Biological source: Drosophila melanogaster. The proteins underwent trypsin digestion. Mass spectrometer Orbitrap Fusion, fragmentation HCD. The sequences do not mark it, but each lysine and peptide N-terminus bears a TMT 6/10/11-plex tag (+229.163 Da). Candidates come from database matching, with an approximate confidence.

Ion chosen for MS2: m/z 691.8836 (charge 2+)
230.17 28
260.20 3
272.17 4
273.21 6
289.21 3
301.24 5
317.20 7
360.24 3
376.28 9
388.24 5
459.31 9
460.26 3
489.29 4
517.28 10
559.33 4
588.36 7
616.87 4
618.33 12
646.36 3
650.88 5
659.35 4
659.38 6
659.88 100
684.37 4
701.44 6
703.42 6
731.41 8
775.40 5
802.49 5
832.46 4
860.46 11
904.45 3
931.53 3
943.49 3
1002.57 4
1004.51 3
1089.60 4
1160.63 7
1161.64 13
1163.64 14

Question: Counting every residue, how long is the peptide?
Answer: Residues: 8.

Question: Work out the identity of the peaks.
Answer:
y1+ +K	376.28
b1+ +S	317.20
b2+ +A	388.24
b3+ +E	517.28
b4+ +T	618.33
b5+ +I	731.41
b6+ +E	860.46
y2-CH4SO+	459.31
y3-CH4SO+	588.36
y4-CH4SO+	701.44
y5-CH4SO+	802.49
y6-CH4SO+	931.53
y7-CH4SO+	1002.57
b7-CH4SO+	943.49
a1+	289.21
a2+	360.24
a3+	489.29
a5+	703.42
a6+	832.46
p-CH4SO++	659.88
whole tag	230.17

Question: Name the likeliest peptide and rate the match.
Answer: SAETIEM[Oxidation]K
Posterior probability: 0.99

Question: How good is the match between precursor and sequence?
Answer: Error in ppm: -0.2 (calculated m/z 691.8837).

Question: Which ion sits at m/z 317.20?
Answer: The m/z 317.20 peak is b1+, meaning the first residue (S), charge 1+.

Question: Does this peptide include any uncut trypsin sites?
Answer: No site was missed.

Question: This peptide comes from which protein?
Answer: 3',5'-cyclic-AMP phosphodiesterase (dnc, P12252), residues 313 to 320.